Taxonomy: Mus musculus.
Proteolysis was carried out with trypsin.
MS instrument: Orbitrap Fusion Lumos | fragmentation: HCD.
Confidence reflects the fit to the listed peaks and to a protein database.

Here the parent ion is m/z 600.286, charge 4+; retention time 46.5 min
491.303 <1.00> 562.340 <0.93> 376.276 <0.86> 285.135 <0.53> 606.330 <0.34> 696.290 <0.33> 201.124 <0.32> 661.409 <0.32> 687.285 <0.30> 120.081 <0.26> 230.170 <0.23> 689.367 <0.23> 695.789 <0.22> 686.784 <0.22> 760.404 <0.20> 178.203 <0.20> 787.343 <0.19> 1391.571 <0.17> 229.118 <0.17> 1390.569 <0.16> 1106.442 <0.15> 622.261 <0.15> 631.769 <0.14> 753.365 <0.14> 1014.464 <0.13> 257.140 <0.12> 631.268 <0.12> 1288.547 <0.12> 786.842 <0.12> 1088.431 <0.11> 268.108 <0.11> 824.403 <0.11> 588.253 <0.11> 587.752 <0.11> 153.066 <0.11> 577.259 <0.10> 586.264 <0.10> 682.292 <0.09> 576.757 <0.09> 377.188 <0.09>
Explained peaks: 376.28 (y1 +K[TMT6plex]), 491.30 (y2 +D), 562.34 (y3 +A), 661.41 (y4 +V), 285.14 (b2 +FH), 1014.46 (b8), 587.75 (b9^2 +C[Carbamidomethyl]), 631.27 (b10^2 +S), 1390.57 (b11 +E), 695.79 (b11^2), 622.26 (b10-H2O^2), 686.78 (b11-H2O^2), 786.84 (b13-H2O^2), 257.14 (a2), 201.12 (internal TV), 120.08 (imm(F)), 230.17 (intact tag), 588.25 (b9^2 isotope), 631.77 (b10^2 isotope), 687.29 (b11-H2O^2 isotope), 696.29 (b11^2 isotope), 787.34 (b13-H2O^2 isotope), 1391.57 (b11 isotope)
What it could be:
1. FHTVRDEEC[Carbamidomethyl]SELSM[Oxidation]VADK[TMT6plex] (0.99)
Modified residues: carbamidomethylation on C9, oxidation on M14 and a TMT 6/10/11-plex tag on K18
Molecular formula: C97[13C]4H161N26[15N]O36S2
Monoisotopic mass: 2397.1144 Da
Backbone bonds with an ion: 9 of 17